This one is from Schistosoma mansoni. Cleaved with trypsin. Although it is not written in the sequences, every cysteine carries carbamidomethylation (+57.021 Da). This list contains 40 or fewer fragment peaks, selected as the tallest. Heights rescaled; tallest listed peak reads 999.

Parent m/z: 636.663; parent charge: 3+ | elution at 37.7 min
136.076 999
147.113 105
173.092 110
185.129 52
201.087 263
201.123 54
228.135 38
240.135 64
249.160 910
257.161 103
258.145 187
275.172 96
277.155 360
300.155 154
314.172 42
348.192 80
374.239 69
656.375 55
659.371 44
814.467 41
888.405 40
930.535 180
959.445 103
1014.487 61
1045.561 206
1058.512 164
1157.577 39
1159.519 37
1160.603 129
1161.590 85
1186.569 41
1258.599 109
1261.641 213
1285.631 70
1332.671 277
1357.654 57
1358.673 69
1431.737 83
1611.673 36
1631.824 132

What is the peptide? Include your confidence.
YLAEVATDDARTEVVQK
Match probability: 0.99
Other candidates: n/a

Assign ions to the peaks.
imm(Y) = 136.08 | y1+ = 147.11 | internal AT = 173.09 | internal LA = 185.13 | internal AE = 201.09 | internal VQ = 228.14 | a2+ = 249.16 | y2-H2O+ = 257.16 | y2-NH3+ = 258.15 | y2+ = 275.17 | b2+ = 277.16 | internal AEV = 300.16 | internal LAE = 314.17 | b3+ = 348.19 | y3+ = 374.24 | y8+ = 930.54 | y9+ = 1045.56 | y10+ = 1160.60 | y11+ = 1261.64 | y12+ = 1332.67 | y13+ = 1431.74 | y15+ = 1631.82